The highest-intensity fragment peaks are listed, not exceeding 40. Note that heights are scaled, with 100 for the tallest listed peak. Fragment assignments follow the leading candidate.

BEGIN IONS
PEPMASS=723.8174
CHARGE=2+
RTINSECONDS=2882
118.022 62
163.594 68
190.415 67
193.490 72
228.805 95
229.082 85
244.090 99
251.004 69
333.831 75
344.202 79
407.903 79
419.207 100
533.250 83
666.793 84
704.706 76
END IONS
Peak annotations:
| m/z | ion |
|---|---|
| 419.207 | y3 |
| 533.250 | y4 |
| 229.082 | b2 |
Best hit: [+42.0106]-ADQGEK[+114.0429]ENPM[+15.9949]R
Match confidence: probable
Mods: acetylation on the N-terminus, a diglycine remnant of ubiquitin on K6 and oxidation on M10 | Chemical formula: C56H91N19O24S | Theoretical neutral mass: 1445.6205 Da | Error: -0.2 ppm | Bond coverage: 3 of 10 | From protein: Isoform 2 of Large ribosomal subunit protein uL5 (RPL11, P62913-2) | Measured neutral mass: 1445.620 Da

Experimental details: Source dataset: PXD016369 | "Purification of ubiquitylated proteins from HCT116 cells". The sample was prepared from Homo sapiens. The protein sample was treated with trypsin for digestion. The data come from Q Exactive.